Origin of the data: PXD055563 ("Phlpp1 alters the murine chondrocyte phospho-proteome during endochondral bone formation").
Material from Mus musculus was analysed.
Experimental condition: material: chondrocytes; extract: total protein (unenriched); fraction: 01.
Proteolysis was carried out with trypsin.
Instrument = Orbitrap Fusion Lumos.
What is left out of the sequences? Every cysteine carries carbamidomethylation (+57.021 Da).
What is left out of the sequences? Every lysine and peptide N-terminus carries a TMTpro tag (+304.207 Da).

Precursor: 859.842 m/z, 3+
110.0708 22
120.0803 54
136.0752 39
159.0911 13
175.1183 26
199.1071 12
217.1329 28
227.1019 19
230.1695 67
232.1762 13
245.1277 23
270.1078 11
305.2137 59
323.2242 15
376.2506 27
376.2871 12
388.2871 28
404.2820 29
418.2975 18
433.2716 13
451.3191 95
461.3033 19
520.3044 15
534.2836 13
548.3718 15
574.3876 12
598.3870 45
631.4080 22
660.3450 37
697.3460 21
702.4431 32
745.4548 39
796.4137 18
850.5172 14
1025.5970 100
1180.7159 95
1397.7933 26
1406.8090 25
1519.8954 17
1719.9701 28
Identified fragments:
1180.7159  b6
451.3191  y1
305.2137  cleaved tag
120.0803  imm(F)
598.3870  y2
745.4548  y3
1719.9701  b11
376.2506  b1
1397.7933  y9
1406.8090  b8
1519.8954  b9
520.3044  b3
433.2716  b2
Leading candidate: AGSLKDPEIAELFFK - 99%
Modified residues: only the fixed ones; Theoretical neutral mass: 2576.5036 Da; Intensity explained: 44%; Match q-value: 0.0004; Protein: Serine/threonine-protein kinase TAO1 (Taok1, Q5F2E8); Position in protein: 7-21; Species: Mus musculus; Residues the ladder does not order: L4-D6, P7-E8, A10-E11